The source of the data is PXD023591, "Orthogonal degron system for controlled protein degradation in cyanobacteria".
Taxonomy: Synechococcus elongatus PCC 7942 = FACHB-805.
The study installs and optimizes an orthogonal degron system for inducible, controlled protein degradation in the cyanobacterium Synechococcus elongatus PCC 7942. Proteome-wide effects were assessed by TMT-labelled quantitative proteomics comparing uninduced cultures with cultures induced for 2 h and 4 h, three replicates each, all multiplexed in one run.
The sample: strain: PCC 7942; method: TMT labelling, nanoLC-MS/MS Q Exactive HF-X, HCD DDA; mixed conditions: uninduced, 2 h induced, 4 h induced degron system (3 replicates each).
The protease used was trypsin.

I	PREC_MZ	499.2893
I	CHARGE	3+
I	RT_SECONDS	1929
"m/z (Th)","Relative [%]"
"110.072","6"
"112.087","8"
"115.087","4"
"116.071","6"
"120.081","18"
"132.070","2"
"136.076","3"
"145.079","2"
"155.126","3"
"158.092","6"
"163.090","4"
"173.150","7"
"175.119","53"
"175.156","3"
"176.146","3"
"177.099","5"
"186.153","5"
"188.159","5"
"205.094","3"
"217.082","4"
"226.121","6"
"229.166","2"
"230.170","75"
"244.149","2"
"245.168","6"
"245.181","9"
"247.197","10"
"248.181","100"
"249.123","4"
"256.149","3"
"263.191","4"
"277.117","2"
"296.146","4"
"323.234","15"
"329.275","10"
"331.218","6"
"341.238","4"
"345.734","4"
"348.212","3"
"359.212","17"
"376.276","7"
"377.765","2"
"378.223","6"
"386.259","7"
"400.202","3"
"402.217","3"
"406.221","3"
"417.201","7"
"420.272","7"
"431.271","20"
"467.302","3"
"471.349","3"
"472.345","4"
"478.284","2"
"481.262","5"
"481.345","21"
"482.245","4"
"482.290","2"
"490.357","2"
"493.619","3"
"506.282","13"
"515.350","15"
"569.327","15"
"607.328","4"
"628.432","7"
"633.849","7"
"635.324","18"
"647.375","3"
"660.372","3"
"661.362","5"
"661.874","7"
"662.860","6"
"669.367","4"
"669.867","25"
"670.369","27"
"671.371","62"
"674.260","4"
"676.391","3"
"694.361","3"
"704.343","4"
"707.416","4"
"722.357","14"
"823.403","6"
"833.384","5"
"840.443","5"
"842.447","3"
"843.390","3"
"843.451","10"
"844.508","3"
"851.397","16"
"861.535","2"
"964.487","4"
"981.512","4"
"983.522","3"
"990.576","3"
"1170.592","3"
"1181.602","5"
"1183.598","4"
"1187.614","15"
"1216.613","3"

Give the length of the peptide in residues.
It contains 8 residues.

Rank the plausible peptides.
[+229.1629]-EFESEIK[+229.1629]R
ID confidence: confident, 99%
Also possible: none

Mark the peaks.
immonium R-NH3 = 112.087, immonium F = 120.081, y1-NH3 = 158.092, y1 = 175.119, intact tag = 230.170, y3 2+ = 323.234, a1 = 331.218, b1 = 359.212, y5 2+ = 431.271, a2 = 478.284, b2 = 506.282, y2-NH3 = 515.350, y7 2+ = 569.327, a3 = 607.328, y3-NH3 = 628.432, b3 = 635.324, a4 = 694.361, b4-H2O = 704.343, b4 = 722.357, a5 = 823.403, b5-H2O = 833.384, y5-NH3 = 844.508, b5 = 851.397, y5 = 861.535, b6 = 964.487, y6 = 990.576

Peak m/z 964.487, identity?
m/z 964.487 = b6; the first 6 residues (EFESEI), charge 1+.

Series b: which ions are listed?
b1, b2, b3, b4, b5 and b6.

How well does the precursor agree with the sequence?
Compared with the calculated m/z (499.2889), the error amounts to +0.9 ppm.